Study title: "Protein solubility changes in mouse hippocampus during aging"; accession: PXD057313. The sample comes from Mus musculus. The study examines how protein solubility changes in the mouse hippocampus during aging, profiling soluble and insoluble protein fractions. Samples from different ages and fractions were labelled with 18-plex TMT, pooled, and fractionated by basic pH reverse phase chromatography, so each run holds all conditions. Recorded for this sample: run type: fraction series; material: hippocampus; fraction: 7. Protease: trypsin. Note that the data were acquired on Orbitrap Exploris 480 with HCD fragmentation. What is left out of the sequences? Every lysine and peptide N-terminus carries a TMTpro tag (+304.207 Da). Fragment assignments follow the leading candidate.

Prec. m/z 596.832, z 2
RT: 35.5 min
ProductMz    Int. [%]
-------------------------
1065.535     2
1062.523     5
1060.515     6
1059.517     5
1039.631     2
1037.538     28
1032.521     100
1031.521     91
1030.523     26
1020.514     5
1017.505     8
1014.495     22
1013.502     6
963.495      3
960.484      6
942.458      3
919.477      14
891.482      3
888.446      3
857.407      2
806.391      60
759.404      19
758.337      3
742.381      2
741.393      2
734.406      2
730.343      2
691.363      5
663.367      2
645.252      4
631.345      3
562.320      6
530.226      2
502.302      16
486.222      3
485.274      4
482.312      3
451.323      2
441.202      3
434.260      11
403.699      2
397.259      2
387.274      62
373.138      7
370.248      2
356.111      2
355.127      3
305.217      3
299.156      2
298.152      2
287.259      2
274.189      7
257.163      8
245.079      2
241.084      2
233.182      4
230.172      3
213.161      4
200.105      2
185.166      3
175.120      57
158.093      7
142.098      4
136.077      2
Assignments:
175.120 y(1)
274.189 y(2)
387.274 y(3)
502.302 y(4)
631.345 y(5)
759.404 y(6)
434.260 b(1)
562.320 b(2)
691.363 b(3)
806.391 b(4)
919.477 b(5)
158.093 y(1)-NH3
257.163 y(2)-NH3
370.248 y(3)-NH3
485.274 y(4)-NH3
741.393 y(6)-H2O
742.381 y(6)-NH3
663.367 a(3)
891.482 a(5)
185.166 internal-IV-CO
213.161 internal-IV
245.079 internal-ED
355.127 internal-QED-H2O
373.138 internal-QED
486.222 internal-QEDI
305.217 tag ion
Call: EQEDIVR [firm]
Mods: only the fixed ones | Molecular formula: C44[13C]7H86N12[15N]2O18 | Cleavages seen: 6 of 6 | Neutral mass: 1191.649 Da | Order taken from the database: none